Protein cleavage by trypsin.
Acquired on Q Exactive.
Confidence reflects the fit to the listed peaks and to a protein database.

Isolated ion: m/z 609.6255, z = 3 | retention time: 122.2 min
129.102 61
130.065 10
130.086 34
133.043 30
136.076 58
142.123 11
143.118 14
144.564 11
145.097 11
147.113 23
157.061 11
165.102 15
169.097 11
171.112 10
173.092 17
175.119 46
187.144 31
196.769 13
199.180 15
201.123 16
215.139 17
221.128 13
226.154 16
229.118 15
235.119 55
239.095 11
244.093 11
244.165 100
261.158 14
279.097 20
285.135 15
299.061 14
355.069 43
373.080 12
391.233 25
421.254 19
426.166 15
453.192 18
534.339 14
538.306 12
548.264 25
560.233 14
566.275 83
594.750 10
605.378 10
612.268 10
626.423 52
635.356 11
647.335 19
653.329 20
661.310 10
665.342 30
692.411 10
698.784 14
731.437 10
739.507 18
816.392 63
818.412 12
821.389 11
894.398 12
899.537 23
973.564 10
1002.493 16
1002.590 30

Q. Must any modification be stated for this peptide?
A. Yes. Present: carbamidomethylation on C7.

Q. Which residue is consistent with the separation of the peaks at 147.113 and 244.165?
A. Observed 97.052, residue mass 97.053, matched to proline (P).

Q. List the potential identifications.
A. HPSMLVC[Carbamidomethyl]SVYDFFPK [near certain, 99%]

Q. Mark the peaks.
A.
| m/z | ion |
|---|---|
| 129.102 | y1-H2O |
| 130.086 | y1-NH3 |
| 133.043 | imm C(cam) |
| 136.076 | imm Y |
| 147.113 | y1 |
| 226.154 | y2-H2O |
| 235.119 | b2 |
| 244.165 | y2 |
| 279.097 | internal YD |
| 391.233 | y3 |
| 426.166 | internal YDF |
| 453.192 | b4 |
| 538.306 | y4 |
| 548.264 | b5-H2O |
| 566.275 | b5 |
| 647.335 | b6-H2O |
| 653.329 | y5 |
| 665.342 | b6 |
| 816.392 | y6 |
| 894.398 | b8-H2O |
| 1002.493 | y8 |

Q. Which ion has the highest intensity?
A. m/z: 244.165 | Ion: y2 | Description: the last 2 residues (PK), charge 1+

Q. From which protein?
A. Ig-like domain-containing protein (A0A8P4GHG8), residues 127 to 141; number of other genes with the same peptide: 10.

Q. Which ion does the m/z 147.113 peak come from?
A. At m/z 147.113 the ion is y1, which denotes the last residue (K), charge 1+.